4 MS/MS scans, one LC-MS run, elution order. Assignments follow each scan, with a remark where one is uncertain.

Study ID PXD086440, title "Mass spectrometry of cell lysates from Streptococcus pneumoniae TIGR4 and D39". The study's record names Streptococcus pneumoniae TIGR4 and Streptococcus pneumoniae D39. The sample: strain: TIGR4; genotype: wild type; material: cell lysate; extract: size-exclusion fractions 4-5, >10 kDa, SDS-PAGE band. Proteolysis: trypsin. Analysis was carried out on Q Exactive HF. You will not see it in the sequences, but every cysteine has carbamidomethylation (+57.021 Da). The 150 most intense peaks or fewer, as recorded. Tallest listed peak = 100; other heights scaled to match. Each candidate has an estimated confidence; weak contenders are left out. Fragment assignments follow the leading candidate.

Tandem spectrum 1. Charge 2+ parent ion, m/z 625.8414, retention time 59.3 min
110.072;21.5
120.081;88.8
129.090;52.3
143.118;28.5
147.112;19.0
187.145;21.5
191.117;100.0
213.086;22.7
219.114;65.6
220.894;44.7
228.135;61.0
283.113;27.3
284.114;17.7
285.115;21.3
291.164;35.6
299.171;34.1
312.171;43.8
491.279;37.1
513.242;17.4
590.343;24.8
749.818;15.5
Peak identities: 147.112 (y1 +K), 291.164 (y3 +SG), 491.279 (y5 +SI), 590.343 (y6 +V), 219.114 (b2 +AF), 191.117 (a2), 120.081 (imm F)
Best hit: AFSNGALVSISGK
P(correct): 90%
Protein match: Penicillin-binding protein 2B (penA, A0A0H2ZQ75)
Observed mass: 1249.668 Da

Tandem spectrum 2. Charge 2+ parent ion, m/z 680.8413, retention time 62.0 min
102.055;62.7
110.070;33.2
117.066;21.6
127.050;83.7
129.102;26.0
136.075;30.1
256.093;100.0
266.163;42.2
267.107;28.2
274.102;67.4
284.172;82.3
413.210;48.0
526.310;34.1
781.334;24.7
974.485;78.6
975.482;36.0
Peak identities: 284.172 (y2 +HK), 413.210 (y3 +E), 974.485 (y8), 274.102 (b3 +GSE), 129.102 (y1-H2O), 266.163 (y2-H2O), 127.050 (b2-H2O), 256.093 (b3-H2O), 117.066 (a2), 267.107 (int EH), 102.055 (imm E), 110.070 (imm H), 136.075 (imm Y), 975.482 (y8 isotope)
Best hit: GSEIGDYIIEHK
P(correct): 90%
Protein match: NADP-dependent glyceraldehyde-3-phosphate dehydrogenase (gapN, A0A0H2ZNN4)
Observed mass: 1359.668 Da

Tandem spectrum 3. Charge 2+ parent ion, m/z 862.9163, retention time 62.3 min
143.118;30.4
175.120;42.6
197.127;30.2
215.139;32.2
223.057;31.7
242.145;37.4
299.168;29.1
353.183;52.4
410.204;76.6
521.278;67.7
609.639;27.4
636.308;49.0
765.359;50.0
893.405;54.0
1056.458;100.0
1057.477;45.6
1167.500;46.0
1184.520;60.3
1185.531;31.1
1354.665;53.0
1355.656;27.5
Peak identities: 175.120 (y1 +R), 521.278 (y4 +QFA), 636.308 (y5 +D), 765.359 (y6 +E), 893.405 (y7 +Q), 1056.458 (y8 +Y), 1184.520 (y9 +Q), 1354.665 (y11 +GL), 1167.500 (y9-NH3), 353.183 (b3-H2O), 410.204 (b4-H2O), 215.139 (a2), 299.168 (int LQG), 1185.531 (y9 isotope)
Best hit: ELQGLQYQEDQFAR
P(correct): 99%
Protein match: Type I restriction-modification system, R subunit, putative (SPD_0784, A0A0H2ZP49)
Observed mass: 1723.818 Da

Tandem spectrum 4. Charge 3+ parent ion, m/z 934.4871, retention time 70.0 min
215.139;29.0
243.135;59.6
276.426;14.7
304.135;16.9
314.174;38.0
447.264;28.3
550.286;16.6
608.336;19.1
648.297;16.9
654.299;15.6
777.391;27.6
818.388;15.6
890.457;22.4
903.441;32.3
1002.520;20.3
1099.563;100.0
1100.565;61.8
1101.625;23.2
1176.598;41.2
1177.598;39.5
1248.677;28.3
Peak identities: 903.441 (y8), 1002.520 (y9 +V), 1099.563 (y10 +P), 550.286 (y10++), 243.135 (b2 +LE), 314.174 (b3 +A), 215.139 (a2), 1100.565 (y10 isotope)
Best hit: LEALEEKKEELYNLPVNDEVEAVK
P(correct): 60%
Competing matches: something else (40%)
Observed mass: 2800.439 Da